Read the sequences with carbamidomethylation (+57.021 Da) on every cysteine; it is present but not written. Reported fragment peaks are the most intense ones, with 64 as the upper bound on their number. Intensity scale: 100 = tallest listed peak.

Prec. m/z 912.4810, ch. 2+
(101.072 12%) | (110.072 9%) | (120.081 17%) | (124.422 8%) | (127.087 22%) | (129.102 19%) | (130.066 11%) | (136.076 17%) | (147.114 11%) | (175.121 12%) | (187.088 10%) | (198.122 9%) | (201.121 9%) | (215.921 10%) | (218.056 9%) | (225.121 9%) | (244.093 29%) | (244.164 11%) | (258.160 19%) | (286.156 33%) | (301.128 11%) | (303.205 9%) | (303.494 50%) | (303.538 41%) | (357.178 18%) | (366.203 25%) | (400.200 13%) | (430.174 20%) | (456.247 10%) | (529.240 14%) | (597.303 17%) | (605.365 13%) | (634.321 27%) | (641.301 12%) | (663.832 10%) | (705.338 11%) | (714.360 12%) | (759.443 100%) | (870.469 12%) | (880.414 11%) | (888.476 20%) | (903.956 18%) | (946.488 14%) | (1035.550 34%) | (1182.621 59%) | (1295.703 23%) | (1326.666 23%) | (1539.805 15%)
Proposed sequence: VWNELFFEPGPIFTK (secure)
Intensity explained: 52%
Bonds covered: 9 of 14
Protein match: Glucose-1-phosphate adenylyltransferase subunit GlgD (glgD, A0ABT6TEQ2)
Position in protein: 259-273
Precursor neutral mass: 1822.947 Da
Stretches of unproven order: V1-W2, P9-G10, P11-T14
Fragment matches:
(101.072 12%) n/a | (110.072 9%) n/a | (120.081 17%) imm F | (124.422 8%) n/a | (127.087 22%) n/a | (129.102 19%) y1-H2O | (130.066 11%) n/a | (136.076 17%) n/a | (147.114 11%) y1 | (175.121 12%) n/a | (187.088 10%) n/a | (198.122 9%) n/a | (201.121 9%) n/a | (215.921 10%) n/a | (218.056 9%) n/a | (225.121 9%) n/a | (244.093 29%) int NE | (244.164 11%) n/a | (258.160 19%) a2 | (286.156 33%) b2 | (301.128 11%) int WN | (303.205 9%) n/a | (303.494 50%) n/a | (303.538 41%) n/a | (357.178 18%) int NEL | (366.203 25%) n/a | (400.200 13%) b3 | (430.174 20%) int WNE | (456.247 10%) n/a | (529.240 14%) b4 | (597.303 17%) n/a | (605.365 13%) y5 | (634.321 27%) n/a | (641.301 12%) n/a | (663.832 10%) n/a | (705.338 11%) n/a | (714.360 12%) n/a | (759.443 100%) y7 | (870.469 12%) y8-H2O | (880.414 11%) n/a | (888.476 20%) y8 | (903.956 18%) parent-NH3++ | (946.488 14%) n/a | (1035.550 34%) y9 | (1182.621 59%) y10 | (1295.703 23%) y11 | (1326.666 23%) n/a | (1539.805 15%) n/a

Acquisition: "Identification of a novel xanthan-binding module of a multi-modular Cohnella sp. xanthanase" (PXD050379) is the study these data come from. The specimen is from Cohnella sp. Sample conditions: strain: 56 VKM B-36720; genome: JAZDQE000000000; material: culture supernatant (secretome); extract: in-gel tryptic digest. For digestion, trypsin was used. Spectra from Q Exactive HF, fragmentation method HCD.